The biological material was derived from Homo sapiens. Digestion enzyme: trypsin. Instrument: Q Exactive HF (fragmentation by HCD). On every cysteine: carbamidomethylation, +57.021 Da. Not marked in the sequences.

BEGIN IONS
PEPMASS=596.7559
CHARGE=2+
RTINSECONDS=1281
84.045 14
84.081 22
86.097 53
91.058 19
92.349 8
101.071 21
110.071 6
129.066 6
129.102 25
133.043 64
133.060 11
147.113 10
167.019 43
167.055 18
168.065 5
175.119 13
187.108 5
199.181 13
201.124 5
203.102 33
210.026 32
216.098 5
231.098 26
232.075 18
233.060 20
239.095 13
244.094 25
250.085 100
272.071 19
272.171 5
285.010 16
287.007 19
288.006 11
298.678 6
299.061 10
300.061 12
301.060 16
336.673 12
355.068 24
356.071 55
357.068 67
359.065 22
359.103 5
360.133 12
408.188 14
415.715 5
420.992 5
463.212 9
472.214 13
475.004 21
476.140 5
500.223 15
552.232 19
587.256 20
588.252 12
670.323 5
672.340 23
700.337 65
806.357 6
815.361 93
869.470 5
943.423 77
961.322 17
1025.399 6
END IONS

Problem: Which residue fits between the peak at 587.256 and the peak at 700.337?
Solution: The peaks are 113.081 apart, matching leucine or isoleucine (L/I) with residue mass 113.084.

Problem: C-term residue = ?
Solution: Alanine (A)

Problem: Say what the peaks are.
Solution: 84.045 -> Q-NH3 immonium, 86.097 -> L/I immonium, 101.071 -> Q immonium, 133.043 -> C(cam) immonium, 232.075 -> y2-H2O, 250.085 -> y2, 360.133 -> y3-H2O, 408.188 -> b8++, 463.212 -> b9-H2O++, 472.214 -> b9++, 476.140 -> y4-NH3, 500.223 -> b5, 552.232 -> b10++, 587.256 -> b6, 672.340 -> a7, 700.337 -> b7, 815.361 -> b8, 943.423 -> b9

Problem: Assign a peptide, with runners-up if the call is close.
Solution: GNRGDSIDQCA
Confidence: near certain, 99%
Runners-up: none

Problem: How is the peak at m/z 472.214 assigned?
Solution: The annotation at m/z 472.214 is b9++, which stands for the first 9 residues (GNRGDSIDQ), charge 2+.

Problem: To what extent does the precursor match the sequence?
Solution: Computed m/z 596.7542, giving +2.8 ppm error.